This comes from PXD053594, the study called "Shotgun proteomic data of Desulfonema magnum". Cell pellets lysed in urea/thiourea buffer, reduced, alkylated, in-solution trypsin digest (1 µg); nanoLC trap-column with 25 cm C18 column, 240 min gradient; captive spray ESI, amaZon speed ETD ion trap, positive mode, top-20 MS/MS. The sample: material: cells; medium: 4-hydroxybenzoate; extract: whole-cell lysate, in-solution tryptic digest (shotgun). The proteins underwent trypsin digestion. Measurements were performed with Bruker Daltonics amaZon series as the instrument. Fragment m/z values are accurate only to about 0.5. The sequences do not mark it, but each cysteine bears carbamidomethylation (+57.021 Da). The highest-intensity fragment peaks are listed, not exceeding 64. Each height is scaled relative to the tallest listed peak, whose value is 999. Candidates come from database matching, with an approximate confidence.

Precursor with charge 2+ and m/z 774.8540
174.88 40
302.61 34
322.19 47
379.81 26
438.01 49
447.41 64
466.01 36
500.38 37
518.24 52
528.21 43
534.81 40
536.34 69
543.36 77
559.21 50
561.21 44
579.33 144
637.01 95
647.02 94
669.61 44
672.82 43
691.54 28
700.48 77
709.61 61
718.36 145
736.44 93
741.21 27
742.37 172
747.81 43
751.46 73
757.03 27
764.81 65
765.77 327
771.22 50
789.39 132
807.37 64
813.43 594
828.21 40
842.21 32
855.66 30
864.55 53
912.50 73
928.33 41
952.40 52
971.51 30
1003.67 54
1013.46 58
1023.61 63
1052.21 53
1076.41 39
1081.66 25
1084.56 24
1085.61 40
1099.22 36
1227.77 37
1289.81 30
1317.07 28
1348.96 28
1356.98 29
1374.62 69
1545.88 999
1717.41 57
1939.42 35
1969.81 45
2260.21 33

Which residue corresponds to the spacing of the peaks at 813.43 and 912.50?
The gap comes to 99.07. The residue that fits is valine (V), residue mass 99.07.

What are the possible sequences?
TEAYATVAYEQFR
Chance of being right: 99%
Close rivals: none close

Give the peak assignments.
y2 322.19
y4 579.33
y5 742.37
y6 813.43
y7 912.50
y8 1013.46
y9 1084.56
b5 536.34
b7 736.44
b8 807.37
b11 1227.77
b12 1374.62
y4-H2O 561.21
b5-H2O 518.24
b7-H2O 718.36
b8-H2O 789.39
b9-H2O 952.40
b10-H2O 1081.66
parent-H2O++ 765.77

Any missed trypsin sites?
Missed cleavages: none.

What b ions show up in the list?
b5, b7, b8, b11 and b12.

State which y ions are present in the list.
y2, y4, y5, y6, y7, y8 and y9.